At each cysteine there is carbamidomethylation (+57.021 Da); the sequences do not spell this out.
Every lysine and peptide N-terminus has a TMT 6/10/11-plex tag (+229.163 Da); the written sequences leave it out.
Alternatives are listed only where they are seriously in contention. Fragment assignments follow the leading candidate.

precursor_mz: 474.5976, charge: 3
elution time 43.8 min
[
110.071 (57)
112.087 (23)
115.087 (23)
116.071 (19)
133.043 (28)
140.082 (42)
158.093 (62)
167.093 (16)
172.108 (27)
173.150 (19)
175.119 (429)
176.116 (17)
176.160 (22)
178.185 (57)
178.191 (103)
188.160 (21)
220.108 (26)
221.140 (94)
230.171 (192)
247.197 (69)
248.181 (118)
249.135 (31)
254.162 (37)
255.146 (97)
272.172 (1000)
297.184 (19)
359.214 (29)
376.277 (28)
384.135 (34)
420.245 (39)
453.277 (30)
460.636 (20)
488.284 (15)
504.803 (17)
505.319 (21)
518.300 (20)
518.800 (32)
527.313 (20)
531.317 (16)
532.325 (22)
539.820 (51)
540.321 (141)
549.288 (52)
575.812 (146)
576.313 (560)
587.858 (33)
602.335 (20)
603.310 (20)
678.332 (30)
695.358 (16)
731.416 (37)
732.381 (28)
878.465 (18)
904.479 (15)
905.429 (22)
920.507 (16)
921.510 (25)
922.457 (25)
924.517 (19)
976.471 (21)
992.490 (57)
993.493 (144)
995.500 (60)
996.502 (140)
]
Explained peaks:
  112.087 R-NH3 immonium
  158.093 y1-NH3
  175.119 y1
  230.171 whole tag
  254.162 y2-H2O
  255.146 y2-NH3
  272.172 y2
  420.245 b1
  518.300 b4^2+
  549.288 b2
  575.812 b5^2+
  602.335 int EKD
  678.332 b3
Candidates:
  W[+3.9949]EEKDPR | 0.90
Chemical formula: C57[13C]8H102N14[15N]2O19 | Calculated mass: 1420.7716 Da | Error: -0.5 ppm | Intensity explained: 46% | Backbone bonds with an ion: 6 of 6 | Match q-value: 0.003 | Source protein: NADH dehydrogenase [ubiquinone] 1 alpha subcomplex subunit 8 (NDUFA8, P51970) | Protein positions: 48-54 | Stretches of unproven order: none

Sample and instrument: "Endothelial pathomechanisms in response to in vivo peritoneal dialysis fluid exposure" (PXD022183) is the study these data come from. Species: Homo sapiens. The study examines how exposure to conventional glucose-based peritoneal dialysis fluid changes the proteome of peritoneal vascular endothelium. Omental arterioles were micro-dissected from biopsies of children on peritoneal dialysis and of age-matched controls with normal renal function, then compared by TMT multiplexed proteomics; a parallel in vitro endothelial cell model tested dialysis fluid with and without alanyl-glutamine. Digest: trypsin. Instrument used: Q Exactive. Fragmentation used: HCD.